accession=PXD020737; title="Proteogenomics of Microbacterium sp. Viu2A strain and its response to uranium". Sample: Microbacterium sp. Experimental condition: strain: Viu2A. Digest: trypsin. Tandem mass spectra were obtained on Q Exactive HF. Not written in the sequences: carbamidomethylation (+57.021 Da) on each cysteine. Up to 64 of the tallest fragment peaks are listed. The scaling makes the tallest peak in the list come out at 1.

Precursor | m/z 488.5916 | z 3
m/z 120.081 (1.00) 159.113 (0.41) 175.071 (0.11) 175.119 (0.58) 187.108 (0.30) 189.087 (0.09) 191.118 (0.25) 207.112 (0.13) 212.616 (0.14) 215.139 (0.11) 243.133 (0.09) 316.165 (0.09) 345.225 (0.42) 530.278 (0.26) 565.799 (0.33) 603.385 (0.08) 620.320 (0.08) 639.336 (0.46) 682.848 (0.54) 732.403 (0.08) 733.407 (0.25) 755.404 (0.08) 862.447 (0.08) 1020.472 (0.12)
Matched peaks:
175.119: y1
345.225: y3
530.278: y10^2+
565.799: y11^2+
639.336: y12^2+
682.848: y13^2+
187.108: b2
316.165: b3-18
159.113: a2
120.081: imm F
Match: VSFASEAGRVDAVR (very likely)
Mods: none
Theoretical neutral mass: 1462.7528 Da
Precursor error: +0.1 ppm
Explained intensity: 72%
Backbone bonds with an ion: 6 of 13
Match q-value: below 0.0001
Residues whose order the peaks leave open: S5-D11, A12-V13